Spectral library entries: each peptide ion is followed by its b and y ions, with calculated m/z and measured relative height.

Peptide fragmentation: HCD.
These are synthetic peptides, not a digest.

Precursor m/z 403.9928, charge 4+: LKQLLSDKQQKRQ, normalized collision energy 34
(147.076, 9) = y1; (242.186, 16) = b2
(303.178, 20) = y2; (339.853, 4) = y8(3+)
(370.245, 38) = b3; (377.547, 1) = y9(3+)
(399.740, 16) = b7(2+); (408.246, 49) = y6(2+)
(415.242, 2) = y10(3+); (431.272, 24) = y3
(465.759, 21) = y7(2+); (483.329, 27) = b4
(509.275, 100) = y8(2+); (559.331, 43) = y4
(565.817, 23) = y9(2+); (622.359, 11) = y10(2+)
(686.389, 4) = y11(2+); (687.390, 39) = y5
(798.472, 2) = b7; (815.485, 8) = y6
(930.512, 3) = y7; (1017.544, 5) = y8

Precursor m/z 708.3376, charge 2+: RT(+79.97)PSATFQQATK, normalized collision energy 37
(147.113, 39) = y1; (248.160, 56) = y2
(319.198, 32) = y3; (338.122, 100) = b2
(421.184, 4) = b7(2+); (447.256, 13) = y4
(485.213, 4) = b8(2+); (522.207, 3) = b4
(575.315, 8) = y5; (584.761, 2) = b10(2+)
(593.244, 4) = b5; (694.292, 15) = b6
(722.383, 6) = y6; (841.360, 12) = b7
(894.468, 4) = y8; (969.419, 20) = b8
(981.500, 6) = y9; (1078.553, 34) = y10
(1097.478, 6) = b9; (1168.515, 4) = b10

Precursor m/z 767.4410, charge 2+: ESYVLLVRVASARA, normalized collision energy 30
(217.082, 10) = b2; (380.145, 35) = b3
(404.225, 10) = y4; (471.796, 8) = y9(2+)
(475.262, 15) = y5; (479.214, 33) = b4
(574.331, 11) = y6; (592.298, 21) = b5
(659.404, 12) = y12(2+); (702.920, 75) = y13(2+)
(705.382, 12) = b6; (722.917, 100) = b13(2+)
(804.450, 8) = b7; (960.551, 13) = b8
(1130.657, 14) = b10; (1217.689, 13) = b11
(1288.726, 9) = b12

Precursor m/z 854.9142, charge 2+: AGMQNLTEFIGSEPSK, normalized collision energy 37
(129.066, 3) = b2; (147.113, 19) = y1
(234.145, 23) = y2; (260.106, 22) = b3
(331.198, 100) = y3; (388.165, 7) = b4
(460.240, 9) = y4; (547.272, 8) = y5
(604.294, 39) = y6; (615.292, 3) = b6
(717.378, 16) = y7; (864.446, 14) = y8
(993.489, 9) = y9; (1094.536, 20) = y10
(1207.620, 9) = y11; (1321.663, 8) = y12

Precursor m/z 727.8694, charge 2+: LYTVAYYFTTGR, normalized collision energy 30
(175.119, 2) = y1; (232.140, 3) = y2
(277.155, 30) = b2; (333.188, 6) = y3
(378.202, 23) = b3; (434.236, 10) = y4
(548.308, 3) = b5; (581.304, 24) = y5
(744.367, 44) = y6; (907.431, 71) = y7
(978.468, 100) = y8; (1077.536, 35) = y9
(1178.584, 58) = y10; (1341.647, 5) = y11

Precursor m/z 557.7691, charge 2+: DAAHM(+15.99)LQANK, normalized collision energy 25
(147.113, 25) = y1; (187.071, 26) = b2
(258.108, 10) = b3; (261.156, 30) = y2
(332.193, 32) = y3; (392.176, 6) = b7(2+)
(395.167, 34) = b4; (427.695, 5) = b8(2+)
(429.219, 100) = y7(2+); (460.251, 18) = y4
(464.737, 93) = y8(2+); (484.716, 5) = b9(2+)
(500.256, 72) = y9(2+); (542.203, 25) = b5
(573.336, 26) = y5; (655.287, 22) = b6
(720.371, 45) = y6; (783.345, 38) = b7
(854.383, 33) = b8; (857.430, 30) = y7
(928.467, 9) = y8; (968.425, 24) = b9

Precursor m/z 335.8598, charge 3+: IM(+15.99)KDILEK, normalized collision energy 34
(147.113, 100) = y1; (195.114, 15) = b3(2+)
(252.628, 7) = b4(2+); (261.127, 14) = b2
(276.155, 49) = y2; (373.226, 10) = y6(2+)
(389.239, 57) = y3; (446.744, 8) = y7(2+)
(502.324, 20) = y4; (504.249, 36) = b4
(617.350, 43) = y5; (745.445, 6) = y6

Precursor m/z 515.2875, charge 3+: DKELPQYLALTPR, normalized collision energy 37
(175.119, 12) = y1; (244.129, 5) = b2
(272.172, 13) = y2; (292.158, 3) = b5(2+)
(356.187, 6) = b6(2+); (373.172, 6) = b3
(373.219, 17) = y3; (437.719, 3) = b7(2+)
(486.256, 15) = b4; (557.341, 100) = y5
(583.309, 6) = b5; (670.425, 34) = y6
(711.367, 26) = b6; (833.488, 18) = y7
(874.430, 12) = b7; (961.547, 1) = y8
(1058.552, 1) = b9

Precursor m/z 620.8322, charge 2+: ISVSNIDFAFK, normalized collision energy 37
(147.113, 36) = y1; (201.123, 86) = b2
(294.181, 82) = y2; (300.192, 2) = b3
(365.218, 71) = y3; (387.224, 2) = b4
(501.267, 10) = b5; (512.287, 100) = y4
(564.290, 2) = y10(2+); (627.314, 73) = y5
(740.398, 31) = y6; (854.441, 31) = y7
(941.473, 97) = y8; (1040.541, 28) = y9
(1127.573, 39) = y10

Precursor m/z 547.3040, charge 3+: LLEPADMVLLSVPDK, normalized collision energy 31
(147.113, 12) = y1; (227.175, 32) = b2
(262.140, 5) = y2; (356.218, 9) = b3
(359.193, 100) = y3; (458.261, 2) = y4
(524.308, 2) = b5; (545.293, 12) = y5
(594.321, 1) = y11(2+); (639.335, 16) = b6
(642.847, 6) = y12(2+); (658.377, 37) = y6
(770.375, 25) = b7; (771.461, 37) = y7
(869.444, 8) = b8; (870.529, 6) = y8
(1001.570, 2) = y9; (1116.597, 3) = y10
(1187.634, 3) = y11

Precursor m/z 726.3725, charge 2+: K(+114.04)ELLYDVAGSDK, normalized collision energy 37
(147.113, 26) = y1; (262.140, 32) = y2
(349.172, 28) = y3; (372.188, 30) = b2
(406.193, 74) = y4; (477.230, 100) = y5
(485.272, 34) = b3; (576.299, 61) = y6
(598.356, 8) = b4; (691.326, 46) = y7
(854.389, 72) = y8; (876.446, 9) = b6
(967.473, 52) = y9; (1080.557, 53) = y10
(1209.600, 15) = y11

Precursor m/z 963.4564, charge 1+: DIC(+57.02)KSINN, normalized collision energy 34
(229.118, 39) = b2; (247.104, 6) = y2
(389.149, 100) = b3; (517.244, 30) = b4
(575.315, 40) = y5; (604.276, 100) = b5
(717.360, 28) = b6; (735.345, 24) = y6
(831.403, 14) = b7; (848.429, 5) = y7